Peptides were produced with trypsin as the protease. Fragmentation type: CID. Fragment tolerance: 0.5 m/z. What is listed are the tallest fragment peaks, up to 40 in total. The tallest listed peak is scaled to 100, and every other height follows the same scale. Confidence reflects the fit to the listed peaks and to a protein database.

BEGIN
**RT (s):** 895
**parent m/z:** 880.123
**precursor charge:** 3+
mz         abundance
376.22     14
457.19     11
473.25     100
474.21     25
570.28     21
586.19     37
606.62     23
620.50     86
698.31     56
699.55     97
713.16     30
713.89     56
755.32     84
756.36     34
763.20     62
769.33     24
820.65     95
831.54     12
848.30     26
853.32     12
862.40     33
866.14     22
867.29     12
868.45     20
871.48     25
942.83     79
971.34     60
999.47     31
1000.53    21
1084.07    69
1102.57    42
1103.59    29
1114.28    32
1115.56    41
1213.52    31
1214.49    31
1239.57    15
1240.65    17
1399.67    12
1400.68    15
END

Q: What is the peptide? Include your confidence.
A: (+229.16)-NLIGTGTSEHWVDDEGPQPK(+229.16) (confidence 0.99)

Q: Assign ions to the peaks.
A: 473.25: y2, 820.65: b13^2, 620.50: b10^2, 755.32: y5, 942.83: b15^2, 763.20: b12^2, 971.34: b16^2, 698.31: y4, 1102.57: b9, 756.36: y5 iso1, 1114.28: y8, 1213.52: y9, 999.47: y7, 713.16: b11^2, 1103.59: b9 iso1, 474.21: y2 iso1, 769.33: y11^2, 570.28: b3, 1000.53: y7 iso1, 868.45: b7-H2O, 1239.57: b10, 376.22: y1, 1399.67: y10, 457.19: b2